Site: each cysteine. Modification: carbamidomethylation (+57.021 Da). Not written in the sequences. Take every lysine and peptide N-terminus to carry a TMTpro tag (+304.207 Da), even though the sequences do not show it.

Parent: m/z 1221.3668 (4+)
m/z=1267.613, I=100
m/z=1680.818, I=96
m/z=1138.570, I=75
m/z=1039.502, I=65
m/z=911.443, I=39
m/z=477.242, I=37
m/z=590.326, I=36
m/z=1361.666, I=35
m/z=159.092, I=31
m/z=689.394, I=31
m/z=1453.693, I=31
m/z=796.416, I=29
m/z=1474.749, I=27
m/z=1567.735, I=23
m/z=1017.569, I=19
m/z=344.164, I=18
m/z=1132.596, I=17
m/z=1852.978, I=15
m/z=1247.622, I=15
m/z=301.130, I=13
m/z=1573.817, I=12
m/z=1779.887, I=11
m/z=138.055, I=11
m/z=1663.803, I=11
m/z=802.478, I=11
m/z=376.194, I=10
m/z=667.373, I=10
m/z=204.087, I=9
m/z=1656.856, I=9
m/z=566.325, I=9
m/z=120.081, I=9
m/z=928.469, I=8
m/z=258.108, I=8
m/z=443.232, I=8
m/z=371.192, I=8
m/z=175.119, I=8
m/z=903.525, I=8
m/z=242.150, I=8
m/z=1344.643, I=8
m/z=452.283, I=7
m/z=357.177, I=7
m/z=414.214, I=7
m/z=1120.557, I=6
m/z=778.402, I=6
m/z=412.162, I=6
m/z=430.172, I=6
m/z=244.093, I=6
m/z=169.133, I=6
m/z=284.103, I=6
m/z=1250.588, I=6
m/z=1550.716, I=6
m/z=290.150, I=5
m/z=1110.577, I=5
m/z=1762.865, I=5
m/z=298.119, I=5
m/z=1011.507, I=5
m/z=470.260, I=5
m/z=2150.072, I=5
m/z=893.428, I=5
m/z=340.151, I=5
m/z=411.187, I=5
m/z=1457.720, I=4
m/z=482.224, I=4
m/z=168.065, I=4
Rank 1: FNTEDQVEWNLVLQEVAAFIEADPVM[+15.9949]VLNDDNTIVITSNR (confidence 99%)
Formula: C209[13C]7H338N52[15N]2O72S
Monoisotopic mass: 4881.4343 Da
Matched intensity: 94%
Backbone bonds with an ion: 26 of 39
Protein match: Protein SCAI (Scai, A0A8I6GB80)
Organism: Rattus norvegicus
Neutral mass: 4881.438 Da
Order not shown by the fragments: L13-E15, V16-M26, S38-N39
Fragment assignments: 175.119 = y1 | 376.194 = y3 | 477.242 = y4 | 590.326 = y5 | 689.394 = y6 | 802.478 = y7 | 903.525 = y8 | 1017.569 = y9 | 1132.596 = y10 | 1247.622 = y11 | 1361.666 = y12 | 1474.749 = y13 | 1573.817 = y14 | 452.283 = b1 | 566.325 = b2 | 667.373 = b3 | 796.416 = b4 | 911.443 = b5 | 1039.502 = b6 | 1138.570 = b7 | 1267.613 = b8 | 1453.693 = b9 | 1567.735 = b10 | 1680.818 = b11 | 1779.887 = b12 | 2150.072 = b15 | 1344.643 = y12-NH3 | 1457.720 = y13-NH3 | 1656.856 = y15-CH4SO | 1852.978 = y17-CH4SO | 778.402 = b4-H2O | 893.428 = b5-H2O | 1120.557 = b7-H2O | 1250.588 = b8-NH3 | 1550.716 = b10-NH3 | 1663.803 = b11-NH3 | 1762.865 = b12-NH3 | 1011.507 = a6 | 1110.577 = a7 | 242.150 = LQ internal | 244.093 = DQ internal | 258.108 = QE internal | 290.150 = AAF internal | 301.130 = WN internal | 344.164 = PVM[+15.9949] internal | 357.177 = QVE internal | 371.192 = LQE internal | 412.162 = EWN-H2O internal | 414.214 = WNL internal | 430.172 = EWN internal | 443.232 = PVM[+15.9949]V internal | 470.260 = VLQE internal | 120.081 = F immonium | 159.092 = W immonium

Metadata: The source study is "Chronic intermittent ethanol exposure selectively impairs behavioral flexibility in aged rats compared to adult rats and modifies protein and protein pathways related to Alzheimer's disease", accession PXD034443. Source organism: Rattus norvegicus. Conditions of this sample: material: hippocampus; time: aged (70 weeks old at start); tmt mix: ethanol gavage and water gavage rats; fraction: 1. Enzyme: trypsin. Which instrument? Q Exactive HF.